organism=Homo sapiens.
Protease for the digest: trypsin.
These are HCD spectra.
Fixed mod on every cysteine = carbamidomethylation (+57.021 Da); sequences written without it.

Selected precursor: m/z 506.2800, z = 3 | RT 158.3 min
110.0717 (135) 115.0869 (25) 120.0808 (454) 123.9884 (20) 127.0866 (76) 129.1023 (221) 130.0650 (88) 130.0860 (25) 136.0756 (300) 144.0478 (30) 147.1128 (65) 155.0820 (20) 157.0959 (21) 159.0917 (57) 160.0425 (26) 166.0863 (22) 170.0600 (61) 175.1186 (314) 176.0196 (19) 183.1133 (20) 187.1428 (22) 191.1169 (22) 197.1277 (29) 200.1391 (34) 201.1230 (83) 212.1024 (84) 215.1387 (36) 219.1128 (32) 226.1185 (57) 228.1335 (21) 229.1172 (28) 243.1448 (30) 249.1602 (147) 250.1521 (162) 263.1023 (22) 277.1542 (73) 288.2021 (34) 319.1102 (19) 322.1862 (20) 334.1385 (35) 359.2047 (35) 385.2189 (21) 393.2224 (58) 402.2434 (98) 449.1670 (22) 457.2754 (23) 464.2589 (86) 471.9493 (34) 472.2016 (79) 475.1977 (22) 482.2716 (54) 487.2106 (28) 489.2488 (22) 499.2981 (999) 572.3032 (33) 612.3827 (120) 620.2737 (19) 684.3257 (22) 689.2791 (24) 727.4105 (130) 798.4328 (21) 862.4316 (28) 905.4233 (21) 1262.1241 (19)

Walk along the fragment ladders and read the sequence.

Given a precursor m/z of 506.2800 and a charge of 3+, the neutral mass equals 1515.818 Da.

y series, read from the C-terminus, beginning at water plus a proton (19.018):
y1 175.1186: +156.1008 = R
y2 288.2021: +113.0835 = L/I
y3 402.2434: +114.0413 = N
y4 499.2981: +97.0547 = P
y5 612.3827: +113.0846 = L/I
y6 727.4105: +115.0278 = D
y7 798.4328: +71.0223 = A
The gap from the last y ion to the whole peptide (MH+) is 718.39, which corresponds to a stretch of undetermined residues

Take a proton (1.007) as the start and read the b series from the N-terminus:
b? 157.0959: +156.0886 = possibly R, or G + V
b? 457.2754: +300.1795 = a stretch of undetermined residues
b? 572.3032: +115.0278 = D
b? 905.4233: +333.1201 = possibly M(+15.99) + W

Across the two ladders, b 572.3032 to the complement of y 798.4328: 147.10 = F

From these steps alone: <156.0886><300.1795>DFADLPNLR. Read L as L or I.

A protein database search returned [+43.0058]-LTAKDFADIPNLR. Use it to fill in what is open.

156.0886 = [+43.0058]-L (calculated 156.090)
300.1795 = TAK (calculated 300.180)
Its calculated mass is 1515.805 Da, and the precursor gives 1515.818.

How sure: good, 85%
Fragment matches:
ion	m/z
imm(F)	120.0808
a1	129.1023
b1	157.0959
y1	175.1186
int. FA-CO	191.1169
int. AK	200.1391
int. DI-CO	201.1230
int. PN	212.1024
int. FA	219.1128
int. NL	228.1335
int. DI	229.1172
y4++	250.1521
int. DF	263.1023
y2	288.2021
int. DFA	334.1385
y3-NH3	385.2189
y3	402.2434
int. DFAD	449.1670
b4	457.2754
y8-H2O++	464.2589
y4-NH3	482.2716
y4	499.2981
b5	572.3032
y5	612.3827
y6	727.4105
y7	798.4328
b8	905.4233